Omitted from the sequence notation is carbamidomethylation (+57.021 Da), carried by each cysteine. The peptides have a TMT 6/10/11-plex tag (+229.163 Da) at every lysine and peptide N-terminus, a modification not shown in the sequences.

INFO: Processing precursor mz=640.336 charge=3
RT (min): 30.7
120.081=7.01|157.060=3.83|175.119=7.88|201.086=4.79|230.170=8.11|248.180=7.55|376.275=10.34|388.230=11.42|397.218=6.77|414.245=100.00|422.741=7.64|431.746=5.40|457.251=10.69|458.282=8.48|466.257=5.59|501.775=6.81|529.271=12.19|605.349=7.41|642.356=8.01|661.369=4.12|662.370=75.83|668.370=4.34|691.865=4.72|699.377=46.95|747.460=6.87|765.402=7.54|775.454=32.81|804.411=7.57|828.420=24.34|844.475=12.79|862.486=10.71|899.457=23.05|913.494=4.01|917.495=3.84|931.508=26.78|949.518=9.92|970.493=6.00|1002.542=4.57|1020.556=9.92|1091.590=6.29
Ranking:
1. LDFGLSSAAEGLDPAAR: fairly confident
Modified residues: only the fixed ones | Calculated monoisotopic mass: 1917.9999 Da | Source protein: Glucose-6-phosphate 1-epimerase (CTHT_0058850, G0SCY8) | Taxon: Chaetomium thermophilum | Precursor neutral mass: 1917.986 Da
Peak assignments:
120.081=7.01 [imm(F)]|157.060=3.83 [?]|175.119=7.88 [y1]|201.086=4.79 [int AE]|230.170=8.11 [tag ion]|248.180=7.55 [?]|376.275=10.34 [?]|388.230=11.42 [?]|397.218=6.77 [y4-NH3]|414.245=100.00 [y4]|422.741=7.64 [?]|431.746=5.40 [?]|457.251=10.69 [?]|458.282=8.48 [b2]|466.257=5.59 [?]|501.775=6.81 [?]|529.271=12.19 [y5]|605.349=7.41 [b3]|642.356=8.01 [y6]|661.369=4.12 [?]|662.370=75.83 [b4]|668.370=4.34 [?]|691.865=4.72 [?]|699.377=46.95 [y7]|747.460=6.87 [a5]|765.402=7.54 [?]|775.454=32.81 [b5]|804.411=7.57 [?]|828.420=24.34 [y8]|844.475=12.79 [b6-H2O]|862.486=10.71 [b6]|899.457=23.05 [y9]|913.494=4.01 [?]|917.495=3.84 [?]|931.508=26.78 [b7-H2O]|949.518=9.92 [b7]|970.493=6.00 [y10]|1002.542=4.57 [b8-H2O]|1020.556=9.92 [b8]|1091.590=6.29 [b9]

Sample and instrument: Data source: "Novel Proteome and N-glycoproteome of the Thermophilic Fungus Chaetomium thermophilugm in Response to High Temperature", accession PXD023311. Sample species: Thermochaetoides thermophila. Conditions of this sample: strain: CGMCC 3.17990; material: mycelium; medium: CCM medium; time: 3 days growth; temperature: 30, 50 and 55 °C mixed in one TMT set; fraction: 17. Enzyme: trypsin. Spectra were recorded on Q Exactive Plus using HCD fragmentation.